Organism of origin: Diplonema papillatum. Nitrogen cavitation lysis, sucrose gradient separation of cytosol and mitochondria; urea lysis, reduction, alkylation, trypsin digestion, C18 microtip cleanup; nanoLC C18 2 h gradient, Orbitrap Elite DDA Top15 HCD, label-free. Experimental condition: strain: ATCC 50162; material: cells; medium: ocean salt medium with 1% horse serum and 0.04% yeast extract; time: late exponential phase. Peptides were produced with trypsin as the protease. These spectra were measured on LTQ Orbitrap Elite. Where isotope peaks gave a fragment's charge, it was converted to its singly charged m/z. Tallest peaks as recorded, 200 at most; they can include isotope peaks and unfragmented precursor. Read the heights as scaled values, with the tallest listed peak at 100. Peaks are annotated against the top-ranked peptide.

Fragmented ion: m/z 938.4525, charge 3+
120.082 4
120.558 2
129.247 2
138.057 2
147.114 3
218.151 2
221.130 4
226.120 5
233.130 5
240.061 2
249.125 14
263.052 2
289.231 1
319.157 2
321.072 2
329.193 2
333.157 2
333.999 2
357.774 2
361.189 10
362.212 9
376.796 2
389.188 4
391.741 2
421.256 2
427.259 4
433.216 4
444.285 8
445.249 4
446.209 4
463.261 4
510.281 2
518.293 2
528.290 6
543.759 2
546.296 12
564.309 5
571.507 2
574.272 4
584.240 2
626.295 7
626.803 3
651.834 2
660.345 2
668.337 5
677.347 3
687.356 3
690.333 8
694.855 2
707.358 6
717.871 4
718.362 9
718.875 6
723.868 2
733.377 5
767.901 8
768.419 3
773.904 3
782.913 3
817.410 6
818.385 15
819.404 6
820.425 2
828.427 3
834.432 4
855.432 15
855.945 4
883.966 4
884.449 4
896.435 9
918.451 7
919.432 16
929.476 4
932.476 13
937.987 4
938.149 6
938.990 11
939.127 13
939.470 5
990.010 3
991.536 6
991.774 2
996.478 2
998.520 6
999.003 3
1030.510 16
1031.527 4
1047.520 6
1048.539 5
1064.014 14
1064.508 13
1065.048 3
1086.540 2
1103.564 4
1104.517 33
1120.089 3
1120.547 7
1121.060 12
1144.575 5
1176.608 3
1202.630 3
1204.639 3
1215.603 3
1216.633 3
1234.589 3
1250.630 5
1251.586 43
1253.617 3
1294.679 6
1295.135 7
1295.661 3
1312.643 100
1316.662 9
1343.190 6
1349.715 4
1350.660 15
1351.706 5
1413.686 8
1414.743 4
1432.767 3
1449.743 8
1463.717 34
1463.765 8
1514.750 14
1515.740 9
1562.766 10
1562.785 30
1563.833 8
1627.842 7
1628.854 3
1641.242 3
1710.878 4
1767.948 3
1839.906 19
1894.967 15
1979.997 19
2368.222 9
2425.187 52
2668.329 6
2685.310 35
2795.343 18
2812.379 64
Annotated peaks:
y22+: 2425.187
y12+: 1251.586
y24+: 2685.310
b13+: 1463.717
y11+: 1104.517
y18+: 1979.997
y9+: 919.432
y8+: 818.385
b15++: 855.432
b17+: 1894.967
y13+: 1350.660
y19++: 1064.014
y19++ iso1: 1064.508
precursor-H2O+++: 932.476
y20++ iso1: 1121.060
b14+: 1562.766
a4+: 361.189
y21+: 2368.222
b12+: 1316.662
y6+: 690.333
y20++: 1120.547
y12++: 626.295
y24-NH3+: 2668.329
b18++: 998.520
y10+: 1047.520
b8-NH3+: 817.410
y24++: 1343.190
b3+: 226.120
y10+ iso1: 1048.539
b6+: 574.272
b8+: 834.432
b15++ iso1: 855.945
b4+: 389.188
b5+: 446.209
b16++: 883.966
immonium F: 120.082
b7+: 687.356
y12++ iso1: 626.803
y12-NH3+: 1234.589
y1+: 147.114
b18-NH3++: 990.010
b11+: 1202.630
b13-NH3++: 723.868
y11-H2O+: 1086.540
y2+: 218.151
FGQ internal: 333.157
y11-H2O++: 543.759
Top candidate: AGPYGQIFRPDNFVFGQTGAGNN(deam)WAK (0.50); or AGPYGQIFRPDNFVFGQTGAGN(deam)NWAK (0.45)
The site of the modification is ambiguous.